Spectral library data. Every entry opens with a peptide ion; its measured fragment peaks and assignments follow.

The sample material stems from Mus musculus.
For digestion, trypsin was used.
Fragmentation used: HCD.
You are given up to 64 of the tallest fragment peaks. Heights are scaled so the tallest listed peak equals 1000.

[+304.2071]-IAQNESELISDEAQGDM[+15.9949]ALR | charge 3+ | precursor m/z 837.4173
mass=175.119;height=311 "y1"
mass=199.071;height=233 "internal-ES-H2O"
mass=199.181;height=69
mass=200.103;height=45 "internal-AQ"
mass=203.066;height=89 "internal-SD"
mass=217.082;height=173 "internal-ES"
mass=226.082;height=125 "internal-NE-H2O"
mass=244.093;height=157 "internal-NE"
mass=245.077;height=54 "internal-DE"
mass=288.203;height=75 "y2"
mass=309.201;height=56
mass=313.114;height=115
mass=330.166;height=63 "internal-SEL"
mass=332.109;height=66 "internal-SDE"
mass=359.240;height=87 "y3"
mass=366.223;height=180
mass=390.304;height=69 "a1"
mass=403.146;height=46 "internal-SDEA"
mass=418.299;height=453 "b1"
mass=422.230;height=73
mass=430.744;height=460
mass=442.278;height=204 "y4-CH4SO"
mass=456.742;height=94
mass=465.255;height=231
mass=474.260;height=130
mass=489.336;height=411 "b2"
mass=506.276;height=126 "y4"
mass=521.263;height=94
mass=529.776;height=292
mass=538.782;height=84
mass=595.323;height=72
mass=614.326;height=234 "y6-CH4SO"
mass=617.395;height=693 "b3"
mass=621.303;height=55 "y5"
mass=678.324;height=374 "y6"
mass=731.438;height=310 "b4"
mass=742.385;height=186 "y7-CH4SO"
mass=806.383;height=267 "y7"
mass=813.422;height=236 "y8-CH4SO"
mass=860.481;height=492 "b5"
mass=877.420;height=279 "y8"
mass=924.454;height=49
mass=929.502;height=139 "b6-H2O"
mass=942.465;height=194 "y9-CH4SO"
mass=947.513;height=157 "b6"
mass=988.453;height=44 "y9-H2O"
mass=1006.463;height=174 "y9"
mass=1048.560;height=75 "a7"
mass=1057.491;height=214 "y10-CH4SO"
mass=1058.551;height=56 "b7-H2O"
mass=1059.547;height=71 "b7-H2O M+1"
mass=1076.555;height=1000 "b7"
mass=1121.490;height=224 "y10"
mass=1126.513;height=52
mass=1127.506;height=53
mass=1144.523;height=705 "y11-CH4SO"
mass=1189.639;height=527 "b8"
mass=1190.513;height=69 "y11-H2O"
mass=1208.521;height=731 "y11"
mass=1257.609;height=218 "y12-CH4SO"
mass=1302.725;height=150 "b9"
mass=1321.608;height=211 "y12"
mass=1370.693;height=65 "y13-CH4SO"
mass=1434.693;height=55 "y13"
Certainty: secure

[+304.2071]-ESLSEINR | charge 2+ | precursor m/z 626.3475
mass=121.173;height=26
mass=121.284;height=36
mass=158.092;height=53 "y1-NH3"
mass=175.119;height=211 "y1"
mass=179.049;height=24
mass=184.097;height=23
mass=199.071;height=23
mass=217.082;height=22
mass=226.118;height=175
mass=230.170;height=59
mass=232.177;height=30
mass=247.128;height=46
mass=254.113;height=28
mass=255.109;height=31
mass=272.135;height=109 "y2-NH3"
mass=289.162;height=22 "y2"
mass=292.133;height=22
mass=305.215;height=34 "intact tag"
mass=369.155;height=36
mass=397.150;height=39
mass=402.245;height=138 "y3"
mass=404.283;height=28
mass=434.256;height=95 "b1"
mass=451.320;height=134
mass=491.277;height=44
mass=508.340;height=28
mass=521.289;height=32 "b2"
mass=564.404;height=19
mass=580.363;height=32
mass=603.799;height=25
mass=617.340;height=77 "precursor-H2O²⁺"
mass=617.832;height=70 "precursor-NH3²⁺"
mass=618.321;height=50 "y5"
mass=634.373;height=67 "b3"
mass=661.383;height=19
mass=709.406;height=52
mass=720.420;height=64
mass=721.406;height=48 "b4"
mass=731.402;height=37 "y6"
mass=734.363;height=83
mass=747.409;height=18
mass=818.435;height=187 "y7"
mass=822.454;height=30 "a5"
mass=832.436;height=42 "b5-H2O"
mass=850.447;height=304 "b5"
mass=906.487;height=21
mass=947.478;height=41
mass=960.477;height=40
mass=963.532;height=114 "b6"
mass=997.582;height=45
mass=1019.517;height=43
mass=1022.516;height=66
mass=1072.530;height=30
mass=1073.527;height=115
mass=1076.533;height=26
mass=1077.577;height=91 "b7"
mass=1078.544;height=46
mass=1089.552;height=130
mass=1090.550;height=595
mass=1091.549;height=1000
mass=1094.558;height=399
mass=1096.568;height=325
mass=1119.544;height=36
mass=1120.546;height=65
Certainty: secure

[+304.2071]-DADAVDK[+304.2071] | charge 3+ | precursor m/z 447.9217
mass=121.086;height=26
mass=147.065;height=89
mass=147.113;height=36
mass=175.096;height=58
mass=175.119;height=31
mass=177.112;height=131
mass=179.048;height=33
mass=183.113;height=36
mass=184.097;height=387
mass=191.091;height=31
mass=193.096;height=25
mass=207.122;height=44
mass=209.128;height=28
mass=211.107;height=60
mass=215.103;height=33 "internal-VD"
mass=221.138;height=24
mass=229.118;height=46
mass=230.170;height=51
mass=233.180;height=27
mass=235.117;height=32
mass=237.122;height=38
mass=246.156;height=111 "y4³⁺"
mass=247.129;height=581
mass=276.101;height=48
mass=305.214;height=114 "intact tag"
mass=323.198;height=38
mass=360.212;height=38 "y4-NH3²⁺"
mass=385.233;height=41
mass=388.288;height=36
mass=405.071;height=23
mass=413.227;height=25
mass=420.241;height=130 "b1"
mass=431.238;height=208
mass=432.220;height=30
mass=434.257;height=193
mass=451.320;height=358 "y1"
mass=491.279;height=124 "b2"
mass=507.273;height=34
mass=507.309;height=43
mass=517.294;height=118
mass=535.305;height=444
mass=548.281;height=30
mass=548.335;height=40 "y2-H2O"
mass=549.284;height=267
mass=565.344;height=34
mass=566.347;height=944 "y2"
mass=602.384;height=33
mass=604.360;height=25
mass=605.304;height=42
mass=606.305;height=1000 "b3"
mass=620.354;height=37
mass=620.393;height=133
mass=630.378;height=89
mass=645.389;height=59
mass=647.405;height=29 "y3-H2O"
mass=648.388;height=185 "y3-NH3"
mass=649.349;height=124 "a4"
mass=659.403;height=26
mass=663.400;height=57
mass=665.415;height=188 "y3"
mass=676.338;height=27
mass=677.342;height=982 "b4"
mass=680.325;height=32
mass=776.411;height=31 "b5"
Certainty: secure

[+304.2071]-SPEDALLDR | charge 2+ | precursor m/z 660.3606
mass=158.092;height=69 "y1-NH3"
mass=175.119;height=784 "y1"
mass=187.107;height=89
mass=215.102;height=53
mass=227.066;height=48
mass=230.113;height=37
mass=230.170;height=76
mass=233.180;height=33
mass=244.092;height=133
mass=273.119;height=80 "y2-NH3"
mass=290.145;height=38 "y2"
mass=305.214;height=72 "intact tag"
mass=315.201;height=35
mass=342.093;height=54
mass=342.129;height=53 "internal-PED"
mass=359.119;height=80
mass=364.251;height=36 "a1"
mass=386.203;height=73 "y3-NH3"
mass=390.304;height=31
mass=392.246;height=334 "b1"
mass=402.707;height=42
mass=403.230;height=33 "y3"
mass=413.167;height=34 "internal-PEDA"
mass=418.298;height=255
mass=501.335;height=55
mass=503.763;height=40
mass=519.345;height=172
mass=587.350;height=926 "y5"
mass=618.342;height=75 "b3"
mass=639.346;height=36
mass=645.354;height=39
mass=647.404;height=202
mass=651.354;height=118 "precursor-H2O²⁺"
mass=702.377;height=159 "y6"
mass=733.368;height=600 "b4"
mass=762.430;height=130
mass=763.434;height=144
mass=804.405;height=260 "b5"
mass=890.485;height=46
mass=891.491;height=73
mass=917.489;height=204 "b6"
mass=928.472;height=389 "y8"
mass=985.464;height=38
mass=989.490;height=44
mass=1005.516;height=103
mass=1006.518;height=270
mass=1015.506;height=62
mass=1030.573;height=63 "b7"
mass=1087.537;height=63
mass=1090.548;height=78
mass=1140.562;height=44
mass=1141.553;height=113
mass=1145.599;height=369 "b8"
mass=1146.572;height=39
mass=1147.573;height=69
mass=1157.578;height=175
mass=1158.575;height=781
mass=1159.574;height=1000
mass=1162.584;height=346
mass=1165.592;height=522
mass=1187.574;height=43
mass=1188.573;height=76
mass=1190.580;height=33
mass=1220.615;height=236
Certainty: secure

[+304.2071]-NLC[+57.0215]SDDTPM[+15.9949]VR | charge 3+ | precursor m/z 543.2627
mass=157.061;height=77
mass=175.071;height=27 "internal-SD-CO"
mass=175.119;height=88 "y1"
mass=189.087;height=21 "internal-DT-CO"
mass=203.066;height=58 "internal-SD"
mass=217.082;height=47 "internal-DT"
mass=227.642;height=39 "y4-CH4SO²⁺"
mass=244.163;height=51
mass=245.095;height=21 "internal-PM[+15.9949]"
mass=254.077;height=26
mass=259.641;height=138 "y4²⁺"
mass=266.674;height=50
mass=274.187;height=28 "y2"
mass=275.188;height=49
mass=292.672;height=54
mass=301.185;height=127
mass=305.214;height=31 "intact tag"
mass=310.165;height=26 "y5²⁺"
mass=318.093;height=52 "internal-SDD"
mass=344.701;height=48
mass=363.097;height=22 "internal-C[+57.0215]SD"
mass=369.103;height=37
mass=391.262;height=35 "a1"
mass=418.254;height=54
mass=419.140;height=23 "internal-SDDT"
mass=419.257;height=1000 "b1"
mass=421.223;height=32 "y3"
mass=437.250;height=24
mass=450.723;height=22
mass=451.320;height=51
mass=454.277;height=263 "y4-CH4SO"
mass=478.124;height=25 "internal-C[+57.0215]SDD"
mass=501.248;height=36 "y4-NH3"
mass=504.346;height=136 "a2"
mass=511.298;height=30
mass=518.275;height=456 "y4"
mass=531.336;height=33
mass=532.341;height=750 "b2"
mass=549.368;height=52
mass=555.325;height=138 "y5-CH4SO"
mass=555.756;height=27
mass=601.362;height=123
mass=619.323;height=232 "y5"
mass=652.340;height=40
mass=664.376;height=48 "a3"
mass=670.351;height=139 "y6-CH4SO"
mass=691.359;height=61
mass=692.371;height=224 "b3"
mass=716.339;height=49 "y6-H2O"
mass=734.349;height=216 "y6"
mass=767.367;height=35
mass=779.403;height=57 "b4"
mass=785.377;height=117 "y7-CH4SO"
mass=831.366;height=51 "y7-H2O"
mass=849.376;height=157 "y7"
mass=854.399;height=80
mass=872.410;height=281 "y8-CH4SO"
mass=894.431;height=70 "b5"
mass=918.398;height=107 "y8-H2O"
mass=923.422;height=21
mass=936.408;height=329 "y8"
mass=987.419;height=40
mass=1009.456;height=73 "b6"
mass=1110.504;height=30 "b7"
Certainty: secure

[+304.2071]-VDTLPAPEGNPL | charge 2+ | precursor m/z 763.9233
mass=120.081;height=86
mass=136.076;height=87
mass=154.098;height=41
mass=169.097;height=40 "internal-PA"
mass=175.119;height=103
mass=183.149;height=49
mass=199.107;height=52 "internal-PE-CO"
mass=210.160;height=35
mass=226.118;height=40
mass=227.102;height=165 "internal-PE"
mass=229.154;height=1000 "y2"
mass=230.170;height=67
mass=258.108;height=34
mass=272.172;height=60
mass=284.124;height=90 "internal-PEG"
mass=305.214;height=50 "intact tag"
mass=309.145;height=105
mass=309.192;height=35
mass=353.145;height=111
mass=370.171;height=72
mass=381.140;height=94
mass=388.288;height=64
mass=395.193;height=40 "internal-PAPE"
mass=398.167;height=408 "internal-PEGN"
mass=404.282;height=130 "b1"
mass=424.182;height=49
mass=425.166;height=37
mass=451.320;height=392
mass=519.310;height=247 "b2"
mass=549.230;height=44
mass=552.367;height=105
mass=564.404;height=40
mass=566.256;height=61 "internal-PAPEGN"
mass=580.362;height=41
mass=589.364;height=44
mass=602.345;height=45 "b3-H2O"
mass=609.387;height=34
mass=620.357;height=273 "b3"
mass=626.314;height=226 "y6"
mass=660.401;height=40
mass=665.452;height=67
mass=689.416;height=46
mass=694.406;height=48
mass=705.445;height=119 "a4"
mass=715.430;height=172 "b4-H2O"
mass=733.441;height=914 "b4"
mass=750.899;height=40
mass=766.429;height=36
mass=792.460;height=59
mass=793.462;height=77
mass=794.402;height=65 "y8"
mass=830.494;height=90 "b5"
mass=841.478;height=34
mass=873.533;height=96 "a6"
mass=879.508;height=43
mass=901.531;height=757 "b6"
mass=931.517;height=51
mass=1011.489;height=34
mass=1027.525;height=58
mass=1028.529;height=60
mass=1127.627;height=36 "b8"
mass=1140.598;height=35
mass=1184.646;height=51 "b9"
mass=1298.695;height=222 "b10"
Certainty: secure